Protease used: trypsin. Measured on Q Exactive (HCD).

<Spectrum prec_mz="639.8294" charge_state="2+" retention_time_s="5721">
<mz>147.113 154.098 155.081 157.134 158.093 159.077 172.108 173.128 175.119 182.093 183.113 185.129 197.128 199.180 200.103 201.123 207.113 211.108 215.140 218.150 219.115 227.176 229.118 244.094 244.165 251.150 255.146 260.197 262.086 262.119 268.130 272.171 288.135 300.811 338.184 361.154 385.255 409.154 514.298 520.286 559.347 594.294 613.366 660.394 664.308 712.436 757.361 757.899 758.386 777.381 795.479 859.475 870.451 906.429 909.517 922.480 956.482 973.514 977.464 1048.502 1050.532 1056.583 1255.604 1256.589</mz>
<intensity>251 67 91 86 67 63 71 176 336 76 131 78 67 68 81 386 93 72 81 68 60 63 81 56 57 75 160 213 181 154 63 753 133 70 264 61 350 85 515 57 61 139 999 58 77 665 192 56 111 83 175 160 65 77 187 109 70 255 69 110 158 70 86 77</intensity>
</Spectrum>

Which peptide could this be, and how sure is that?
ASFNM[Oxidation]VVEIPR [99%]

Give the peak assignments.
613.366 -> y5, 272.171 -> y2, 712.436 -> y6, 514.298 -> y4, 201.123 -> internal-VE-CO, 385.255 -> y3, 175.119 -> y1, 973.514 -> y8, 909.517 -> y8-CH4SO, 262.086 -> internal-NM[Oxidation], 255.146 -> y2-NH3, 859.475 -> y7, 262.119 -> internal-FN, 288.135 -> b3-H2O, 409.154 -> internal-FNM[Oxidation], 229.118 -> internal-VE, 211.108 -> internal-VE-H2O, 1056.583 -> y9-CH4SO, 956.482 -> y8-NH3, 158.093 -> y1-NH3, 159.077 -> b2, 361.154 -> internal-NM[Oxidation]V

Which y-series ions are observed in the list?
y1, y2, y3, y4, y5, y6, y7 and y8.

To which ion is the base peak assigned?
m/z 613.366 is assigned as y5, that is, the last 5 residues (VEIPR), charge 1+.

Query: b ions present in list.
b2.